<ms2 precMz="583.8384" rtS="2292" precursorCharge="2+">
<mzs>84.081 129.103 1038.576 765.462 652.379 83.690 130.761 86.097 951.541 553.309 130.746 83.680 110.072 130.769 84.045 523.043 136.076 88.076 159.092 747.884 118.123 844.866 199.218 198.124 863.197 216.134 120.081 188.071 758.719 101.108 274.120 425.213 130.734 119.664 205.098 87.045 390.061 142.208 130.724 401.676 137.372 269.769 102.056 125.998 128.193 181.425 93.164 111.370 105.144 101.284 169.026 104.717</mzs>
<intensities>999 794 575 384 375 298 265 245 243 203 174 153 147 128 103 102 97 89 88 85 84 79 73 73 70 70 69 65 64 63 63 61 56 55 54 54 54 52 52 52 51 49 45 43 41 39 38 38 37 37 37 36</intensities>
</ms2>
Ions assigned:
84.081 immonium K-NH3
86.097 immonium L/I
101.108 a1
136.076 immonium Y
159.092 immonium W
198.124 b2-H2O
216.134 b2
425.213 y3
553.309 y4
652.379 y5
765.462 y6
951.541 y7
1038.576 y8
Likeliest peptide: KSWIVKRSY
Est. probability: 99%
Molecular formula: C55H87N15O13
Mass error: +1.3 ppm
Intensity explained: 48%
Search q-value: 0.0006
Protein: Rho GTPase-activating protein 32 (ARHGAP32, A7KAX9)
Position in protein: 165-173

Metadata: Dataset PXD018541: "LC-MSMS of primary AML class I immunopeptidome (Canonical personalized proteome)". The sample under study is from Homo sapiens. Experimental condition: material: leukemic blasts; clinical group: acute myeloid leukemia; extract: MHC class I peptides. Enzyme: none (no digestion step). The mass spectrometer was Q Exactive HF.